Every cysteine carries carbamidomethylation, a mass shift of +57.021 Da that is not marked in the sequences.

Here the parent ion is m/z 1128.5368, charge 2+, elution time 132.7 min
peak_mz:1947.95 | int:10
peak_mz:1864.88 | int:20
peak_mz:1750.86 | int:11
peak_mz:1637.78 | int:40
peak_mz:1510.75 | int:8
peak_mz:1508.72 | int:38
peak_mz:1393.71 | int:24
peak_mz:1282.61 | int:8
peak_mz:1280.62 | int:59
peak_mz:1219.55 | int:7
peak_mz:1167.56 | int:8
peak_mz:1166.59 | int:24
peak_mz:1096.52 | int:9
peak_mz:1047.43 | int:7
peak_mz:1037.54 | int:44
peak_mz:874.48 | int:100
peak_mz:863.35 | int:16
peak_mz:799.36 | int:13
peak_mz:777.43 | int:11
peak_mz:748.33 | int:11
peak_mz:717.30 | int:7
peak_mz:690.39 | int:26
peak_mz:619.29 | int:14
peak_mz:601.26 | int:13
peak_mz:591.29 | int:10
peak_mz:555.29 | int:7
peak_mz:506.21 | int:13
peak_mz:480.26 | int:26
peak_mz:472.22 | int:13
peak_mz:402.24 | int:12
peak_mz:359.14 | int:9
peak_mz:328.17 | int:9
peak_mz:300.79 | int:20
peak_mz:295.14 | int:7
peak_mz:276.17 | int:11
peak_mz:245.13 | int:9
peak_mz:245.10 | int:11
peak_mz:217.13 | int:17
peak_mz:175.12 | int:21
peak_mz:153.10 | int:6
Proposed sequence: FPM[+15.9949]NLEDINEYPSPIGFTR
Conf.: 0.99
Modifications: oxidation on M3 | Elemental formula: C102H150N24O32S | Theoretical neutral mass: 2255.0569 Da | Mass error: +1.0 ppm | Cleavages seen: 15 of 18 | Organism: Rattus norvegicus | Observed mass: 2255.059 Da
Fragment assignments:
175.12 → y1 +R
276.17 → y2 +T
480.26 → y4 +GF
690.39 → y6 +PI
777.43 → y7 +S
874.48 → y8 +P
1037.54 → y9 +Y
1166.59 → y10 +E
1280.62 → y11 +N
1393.71 → y12 +I
1508.72 → y13 +D
1637.78 → y14 +E
1750.86 → y15 +L
1864.88 → y16 +N
245.13 → b2 +FP
506.21 → b4 +M[+15.9949]N
619.29 → b5 +L
748.33 → b6 +E
863.35 → b7 +D
1219.55 → b10 +INE
1947.95 → y17-CH4SO
328.17 → b3-CH4SO
555.29 → b5-CH4SO
799.36 → b7-CH4SO
217.13 → a2
591.29 → a5
245.10 → internal PM[+15.9949]
359.14 → internal PM[+15.9949]N
472.22 → internal PM[+15.9949]NL
601.26 → internal PM[+15.9949]NLE

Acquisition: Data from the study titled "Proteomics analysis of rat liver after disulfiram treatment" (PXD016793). Taxonomy: Rattus norvegicus. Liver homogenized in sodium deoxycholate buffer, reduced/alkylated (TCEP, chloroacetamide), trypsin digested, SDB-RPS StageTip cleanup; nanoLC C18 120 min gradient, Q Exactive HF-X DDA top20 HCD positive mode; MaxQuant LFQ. Sample conditions: strain: Sprague-Dawley; material: liver; treatment: none (standard diet alone); dose: 0 mg/kg body weight; medium: standard diet; time: 12 weeks. Digestion: trypsin. Fragmented using HCD.